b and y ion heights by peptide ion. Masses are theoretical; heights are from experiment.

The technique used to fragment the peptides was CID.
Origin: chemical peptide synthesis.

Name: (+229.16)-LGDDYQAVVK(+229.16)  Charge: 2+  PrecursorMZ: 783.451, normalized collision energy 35
(343.2543,10) <b1+>
(376.2757,37) <y1+>
(400.2757,6) <b2+>
(475.3441,32) <y2+>
(515.3027,66) <b3+>
(574.4125,18) <y3+>
(612.3271,1) <y9++>
(630.3297,100) <b4+>
(645.4497,21) <y4+>
(773.5082,4) <y5+>
(793.3929,8) <b5+>
(921.4515,22) <b6+>
(936.5716,81) <y6+>
(992.4886,27) <b7+>
(1051.5985,57) <y7+>
(1091.5570,35) <b8+>
(1166.6255,4) <y8+>
(1190.6255,28) <b9+>
(1223.6470,19) <y9+>

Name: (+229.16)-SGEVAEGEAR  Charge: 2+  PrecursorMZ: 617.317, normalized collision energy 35
(175.1190,5) <y1+>
(246.1561,44) <y2+>
(316.6536,3) <y6++>
(317.2022,10) <b1+>
(366.1878,1) <y7++>
(374.2237,5) <b2+>
(375.1987,3) <y3+>
(432.2201,81) <y4+>
(459.2198,3) <y9++>
(503.2663,53) <b3+>
(561.2627,12) <y5+>
(602.3347,78) <b4+>
(632.2998,13) <y6+>
(673.3718,53) <b5+>
(731.3682,45) <y7+>
(802.4144,100) <b6+>
(859.4359,23) <b7+>
(860.4108,12) <y8+>
(917.4323,23) <y9+>
(988.4785,82) <b8+>
(1059.5156,36) <b9+>

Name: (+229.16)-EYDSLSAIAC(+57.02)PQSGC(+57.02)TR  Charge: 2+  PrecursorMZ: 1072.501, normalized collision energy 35
(359.2128,13) <b1+>
(436.1973,1) <y3+>
(493.2188,4) <y4+>
(522.2761,12) <b2+>
(575.2606,2) <y10++>
(580.2508,7) <y5+>
(610.7792,2) <y11++>
(637.3031,100) <b3+>
(654.2952,1) <y12++>
(708.3093,4) <y6+>
(710.8372,2) <y13++>
(724.3351,23) <b4+>
(754.3532,3) <y14++>
(805.3621,54) <y7+>
(811.8667,2) <y15++>
(837.4192,22) <b5+>
(893.3984,2) <y16++>
(924.4512,29) <b6+>
(965.3928,31) <y8+>
(995.4883,48) <b7+>
(1036.4299,40) <y9+>
(1108.5724,34) <b8+>
(1149.5139,21) <y10+>
(1179.6095,25) <b9+>
(1220.5510,13) <y11+>
(1307.5831,21) <y12+>
(1339.6401,13) <b10+>
(1420.6671,6) <y13+>
(1436.6929,2) <b11+>
(1507.6992,28) <y14+>
(1564.7515,1) <b12+>
(1622.7261,3) <y15+>
(1651.7834,5) <b13+>
(1785.7894,4) <y16+>
(1969.8833,2) <b16+>